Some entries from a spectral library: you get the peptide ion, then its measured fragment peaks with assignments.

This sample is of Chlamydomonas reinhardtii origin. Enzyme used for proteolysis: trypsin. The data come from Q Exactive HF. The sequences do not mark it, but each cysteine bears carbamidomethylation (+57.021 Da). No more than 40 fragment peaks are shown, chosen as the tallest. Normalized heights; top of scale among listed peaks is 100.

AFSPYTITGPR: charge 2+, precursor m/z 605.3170
120.081 4 F immonium
129.102 3
133.086 2
136.076 3 Y immonium
175.119 5 y1
191.118 7 a2
219.113 6 b2
233.129 4 int(PY-CO)
244.166 1
261.125 2 int(PY)
275.139 2
306.147 2 b3
312.167 2 y3-NH3
329.191 2 y3
344.162 2 int(PYT-H2O)
362.174 2 int(PYT)
413.212 2 y4-NH3
430.242 10 y4
443.745 4 y8-H2O 2+
447.260 4
489.284 2
504.265 3
543.325 8 y5
587.278 4
589.274 3
626.382 4
644.372 50 y6
659.283 2
676.330 5
735.344 10
777.394 5
804.442 5
807.432 57 y7
865.327 12
904.489 100 y8
904.493 10
909.469 11
934.452 7
948.479 6
991.522 61 y9
How sure: very high

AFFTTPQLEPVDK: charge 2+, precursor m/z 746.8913
120.081 2 F immonium
191.118 3 a2
198.087 2
219.113 2 b2
226.118 1
232.075 2
262.140 1 y2
289.096 5
339.200 2 int(PQL)
360.169 3
382.192 1
440.250 1 y4-H2O
450.245 2
458.261 16 y4
463.251 2 y8 2+
468.245 4 int(PQLE)
505.276 1
523.257 1
537.314 3
565.276 4
569.291 3 y5-H2O
587.305 2 y5
700.382 3 y6
793.393 2 b7
894.430 6
912.450 3
925.498 26 y8
1087.554 7
1104.566 100
1127.580 7 y10
How sure: very high